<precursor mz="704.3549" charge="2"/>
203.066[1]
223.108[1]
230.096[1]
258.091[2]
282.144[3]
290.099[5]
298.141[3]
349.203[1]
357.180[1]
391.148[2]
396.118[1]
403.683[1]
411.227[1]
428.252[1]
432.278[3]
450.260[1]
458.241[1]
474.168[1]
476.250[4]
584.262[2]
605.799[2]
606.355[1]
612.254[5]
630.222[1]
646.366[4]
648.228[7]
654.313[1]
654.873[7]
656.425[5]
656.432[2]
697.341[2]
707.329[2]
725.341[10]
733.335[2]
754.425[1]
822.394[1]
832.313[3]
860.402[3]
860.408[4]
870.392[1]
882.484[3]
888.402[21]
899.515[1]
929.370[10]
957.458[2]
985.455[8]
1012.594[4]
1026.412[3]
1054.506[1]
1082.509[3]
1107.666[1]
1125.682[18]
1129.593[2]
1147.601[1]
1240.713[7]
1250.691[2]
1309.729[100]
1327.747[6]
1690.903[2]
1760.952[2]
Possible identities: {"S(ph)DLIQDEALR(+6)R(+6)": "99%"}
Molecular formula: C42[13C]12H95N18O23P
Calculated mass: 1406.6958 Da
Error: -0.4 ppm
Intensity explained: 17%
Protein: E3 SUMO-protein ligase NSE2 (NSMCE2, Q96MF7)
Protein positions: 223-233
Protein's organism: Homo sapiens
Neutral mass: 1406.695 Da
Peak identities: 298.141 is b3-H3PO4, 396.118 is b3, 411.227 is b4-H3PO4, 450.260 is y7++, 654.313 is b6-H3PO4, 656.425 is y5, 754.425 is y6-NH3, 882.484 is y7-NH3, 899.515 is y7, 1012.594 is y8, 1107.666 is y9-H2O, 1125.682 is y9, 1129.593 is b10-H3PO4, 1240.713 is y10

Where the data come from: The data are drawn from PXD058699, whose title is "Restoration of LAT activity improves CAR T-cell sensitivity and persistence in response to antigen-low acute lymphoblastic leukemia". The sample originates from Homo sapiens. Cleaved with trypsin. Recorded on Q Exactive HF-X. Fragments with a clear isotope pattern were recalculated as singly charged ions.